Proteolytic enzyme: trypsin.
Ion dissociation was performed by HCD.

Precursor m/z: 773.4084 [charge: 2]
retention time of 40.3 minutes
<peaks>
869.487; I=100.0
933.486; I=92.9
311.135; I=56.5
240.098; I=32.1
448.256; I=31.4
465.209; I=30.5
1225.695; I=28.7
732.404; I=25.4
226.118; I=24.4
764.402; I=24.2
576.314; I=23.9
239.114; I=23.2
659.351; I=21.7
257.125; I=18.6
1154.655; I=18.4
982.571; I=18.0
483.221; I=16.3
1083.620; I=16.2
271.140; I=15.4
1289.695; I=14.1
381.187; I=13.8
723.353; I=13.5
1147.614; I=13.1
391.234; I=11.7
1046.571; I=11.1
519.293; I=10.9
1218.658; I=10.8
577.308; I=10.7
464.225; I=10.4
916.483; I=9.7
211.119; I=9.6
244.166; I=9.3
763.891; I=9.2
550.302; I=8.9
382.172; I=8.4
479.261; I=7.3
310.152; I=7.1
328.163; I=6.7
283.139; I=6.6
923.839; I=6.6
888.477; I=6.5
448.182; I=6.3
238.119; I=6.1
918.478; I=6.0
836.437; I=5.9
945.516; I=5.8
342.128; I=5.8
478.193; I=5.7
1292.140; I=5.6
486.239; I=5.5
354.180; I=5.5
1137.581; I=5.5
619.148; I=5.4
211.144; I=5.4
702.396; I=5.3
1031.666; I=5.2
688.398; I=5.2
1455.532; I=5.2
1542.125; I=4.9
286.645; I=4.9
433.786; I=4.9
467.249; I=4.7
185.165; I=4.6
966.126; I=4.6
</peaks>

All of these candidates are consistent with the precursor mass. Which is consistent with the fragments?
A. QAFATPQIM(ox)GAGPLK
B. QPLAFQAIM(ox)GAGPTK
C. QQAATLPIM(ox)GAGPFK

C, namely QQAATLPIM(ox)GAGPFK. Ion matches (b and y): 0 for A, 2 for B and 14 for C.

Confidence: 99%
Assigned peaks:
* 869.487 = y9-CH4SO+
* 933.486 = y9+
* 311.135 = b3-NH3+
* 240.098 = b2-NH3+
* 448.256 = y4+
* 1225.695 = y13-CH4SO+
* 226.118 = internal AGP
* 764.402 = p-H2O++
* 576.314 = y6+
* 239.114 = b2-H2O+
* 659.351 = y7-CH4SO+
* 257.125 = b2+
* 1154.655 = y12-CH4SO+
* 982.571 = y10-CH4SO+
* 483.221 = b5-NH3+
* 1083.620 = y11-CH4SO+
* 271.140 = internal QAA
* 1289.695 = y13+
* 381.187 = b4-H2O+
* 723.353 = y7+
* 1147.614 = y11+
* 391.234 = y3+
* 1046.571 = y10+
* 519.293 = y5+
* 1218.658 = y12+
* 382.172 = b4-NH3+
* 310.152 = b3-H2O+
* 328.163 = b3+
* 283.139 = internal GAGP
* 836.437 = y8+
* 486.239 = internal PIM(ox)GA
* 1137.581 = b12-H2O+
* 211.144 = internal LP
* 467.249 = y9++